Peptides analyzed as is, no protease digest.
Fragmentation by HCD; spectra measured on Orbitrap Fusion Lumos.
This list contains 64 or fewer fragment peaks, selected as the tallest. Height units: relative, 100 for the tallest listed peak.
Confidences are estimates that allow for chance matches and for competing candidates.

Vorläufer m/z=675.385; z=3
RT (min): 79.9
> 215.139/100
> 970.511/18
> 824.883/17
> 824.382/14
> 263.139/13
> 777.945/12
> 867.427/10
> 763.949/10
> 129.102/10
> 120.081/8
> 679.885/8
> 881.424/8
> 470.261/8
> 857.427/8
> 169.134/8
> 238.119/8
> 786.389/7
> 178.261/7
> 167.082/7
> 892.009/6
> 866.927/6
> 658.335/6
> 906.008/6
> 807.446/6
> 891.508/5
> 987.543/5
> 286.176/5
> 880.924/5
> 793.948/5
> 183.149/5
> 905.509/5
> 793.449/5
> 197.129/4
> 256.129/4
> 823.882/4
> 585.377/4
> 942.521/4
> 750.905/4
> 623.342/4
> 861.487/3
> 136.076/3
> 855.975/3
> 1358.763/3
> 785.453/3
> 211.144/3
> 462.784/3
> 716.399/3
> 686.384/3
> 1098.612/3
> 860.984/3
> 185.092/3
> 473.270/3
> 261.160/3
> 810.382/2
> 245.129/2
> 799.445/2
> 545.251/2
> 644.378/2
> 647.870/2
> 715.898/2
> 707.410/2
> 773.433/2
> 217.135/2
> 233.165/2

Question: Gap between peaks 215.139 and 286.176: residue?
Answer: Here the gap is 71.037, a match for alanine (A) with its residue mass of 71.037.

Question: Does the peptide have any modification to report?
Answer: Modifications to report: none.

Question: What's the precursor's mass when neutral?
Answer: 2023.133 Da; that is (m/z − 1.00728) times 3.

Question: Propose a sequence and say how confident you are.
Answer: ERQMLQALKFLPVPSAPV [0.99]

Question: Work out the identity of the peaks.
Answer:
- 215.139: y2
- 970.511: b8
- 777.945: b13²⁺
- 120.081: immonium F
- 679.885: b11²⁺
- 470.261: y5
- 857.427: b7
- 238.119: internal-PSA-H2O
- 786.389: b6
- 167.082: internal-PS-H2O
- 658.335: b5
- 906.008: b16²⁺ M+1
- 286.176: y3
- 183.149: internal-LP-CO
- 905.509: b16²⁺
- 197.129: y2-H2O
- 256.129: internal-PSA
- 942.521: a8
- 623.342: b10²⁺
- 861.487: b15-H2O²⁺ M+1
- 1358.763: b11
- 211.144: internal-LP
- 1098.612: b9
- 860.984: b15-H2O²⁺
- 185.092: internal-PS
- 261.160: internal-FL
- 545.251: b4
- 233.165: internal-FL-CO

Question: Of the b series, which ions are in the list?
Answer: b4, b5, b6, b7, b8, b9, b10, b11, b13 and b16.